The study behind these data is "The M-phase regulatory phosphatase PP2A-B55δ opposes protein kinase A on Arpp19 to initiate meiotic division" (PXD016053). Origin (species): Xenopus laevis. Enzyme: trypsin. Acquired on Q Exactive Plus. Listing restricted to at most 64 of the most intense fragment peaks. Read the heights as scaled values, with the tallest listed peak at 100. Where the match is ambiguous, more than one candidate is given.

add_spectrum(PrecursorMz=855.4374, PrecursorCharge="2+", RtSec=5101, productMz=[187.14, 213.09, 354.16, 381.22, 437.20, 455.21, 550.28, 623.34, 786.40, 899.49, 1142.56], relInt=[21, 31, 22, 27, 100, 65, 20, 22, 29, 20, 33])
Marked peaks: y3 at 381.22, y5 at 623.34, y6 at 786.40, y7 at 899.49, y9 at 1142.56, b3 at 354.16, b4 at 455.21, b4-H2O at 437.20, b5-H2O at 550.28
Candidate sequences:
* (pyro)-QLETIDQLYLEYAK (firm)
Theoretical neutral mass: 1708.8560 Da | Explained intensity: 87% | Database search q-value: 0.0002 | Precursor neutral mass: 1708.860 Da | Order taken from the database: Q1-E3, D6-Q7, L10-E11, Y12-K14